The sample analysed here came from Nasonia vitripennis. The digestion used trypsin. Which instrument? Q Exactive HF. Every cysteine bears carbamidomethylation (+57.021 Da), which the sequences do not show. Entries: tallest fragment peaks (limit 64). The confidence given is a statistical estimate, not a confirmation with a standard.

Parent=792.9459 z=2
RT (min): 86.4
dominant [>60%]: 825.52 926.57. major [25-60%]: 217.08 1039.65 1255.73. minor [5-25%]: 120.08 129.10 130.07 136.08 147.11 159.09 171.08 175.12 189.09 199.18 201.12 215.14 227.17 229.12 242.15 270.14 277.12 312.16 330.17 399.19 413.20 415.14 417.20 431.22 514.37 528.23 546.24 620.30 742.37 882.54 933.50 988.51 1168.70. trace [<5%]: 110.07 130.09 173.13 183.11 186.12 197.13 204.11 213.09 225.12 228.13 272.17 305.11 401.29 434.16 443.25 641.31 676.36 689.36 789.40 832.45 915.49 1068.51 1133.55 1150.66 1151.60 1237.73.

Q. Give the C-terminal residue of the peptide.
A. Residue: arginine (R).

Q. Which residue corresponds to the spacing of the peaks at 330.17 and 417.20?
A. The interval measures 87.03 and matches serine (S), residue mass 87.03.

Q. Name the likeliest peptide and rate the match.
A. TDISELTPVDLLIR (secure)

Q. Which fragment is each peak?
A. 173.13 is int(IS-CO), 175.12 is y1, 183.11 is int(IS-H2O), 189.09 is a2, 197.13 is int(PV), 199.18 is int(LL-CO), 201.12 is int(IS), 215.14 is int(LT), 217.08 is b2, 227.17 is int(LL), 229.12 is int(DI), 312.16 is b3-H2O, 330.17 is b3, 399.19 is b4-H2O, 401.29 is y3, 413.20 is int(TPVD), 417.20 is b4, 431.22 is int(SELT), 443.25 is int(ISEL), 514.37 is y4, 528.23 is b5-H2O, 546.24 is b5, 641.31 is b6-H2O, 742.37 is b7-H2O, 825.52 is y7, 926.57 is y8, 1039.65 is y9, 1168.70 is y10, 1237.73 is y11-H2O, 1255.73 is y11

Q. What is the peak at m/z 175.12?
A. The ion y1 accounts for m/z 175.12: the last residue (R), charge 1+.

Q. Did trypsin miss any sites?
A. There are none.

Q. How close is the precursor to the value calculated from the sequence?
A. Against the calculated m/z of 792.9458, the error is +0.1 ppm.